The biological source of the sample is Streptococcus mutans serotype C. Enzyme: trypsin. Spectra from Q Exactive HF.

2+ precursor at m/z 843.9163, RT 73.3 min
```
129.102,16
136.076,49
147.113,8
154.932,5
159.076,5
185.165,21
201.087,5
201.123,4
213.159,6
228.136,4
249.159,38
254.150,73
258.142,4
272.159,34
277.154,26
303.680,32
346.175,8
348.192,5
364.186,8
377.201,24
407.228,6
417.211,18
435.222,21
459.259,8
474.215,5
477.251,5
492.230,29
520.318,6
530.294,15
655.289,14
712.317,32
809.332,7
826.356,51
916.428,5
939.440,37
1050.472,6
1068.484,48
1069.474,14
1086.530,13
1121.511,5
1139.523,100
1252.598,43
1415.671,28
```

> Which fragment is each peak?
147.113: y_1; 377.201: y_3; 492.230: y_4; 655.289: y_5; 712.317: y_6; 826.356: y_7; 939.440: y_8; 1068.484: y_9; 1139.523: y_10; 1252.598: y_11; 1415.671: y_12; 159.076: b_2; 272.159: b_3; 435.222: b_4; 129.102: y_1-H2O; 258.142: y_2-H2O; 474.215: y_4-H2O; 809.332: y_7-NH3; 1050.472: y_9-H2O; 1121.511: y_10-H2O; 254.150: b_3-H2O; 417.211: b_4-H2O; 530.294: b_5-H2O; 407.228: a_4; 201.087: internal AE; 201.123: internal SI; 228.136: internal IN; 249.159: internal IY-CO; 277.154: internal IY; 346.175: internal SIY-H2O; 348.192: internal YLA; 364.186: internal SIY; 136.076: imm(Y)

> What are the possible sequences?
{"ASIYLAEINGYDTEK": "secure, 99%"}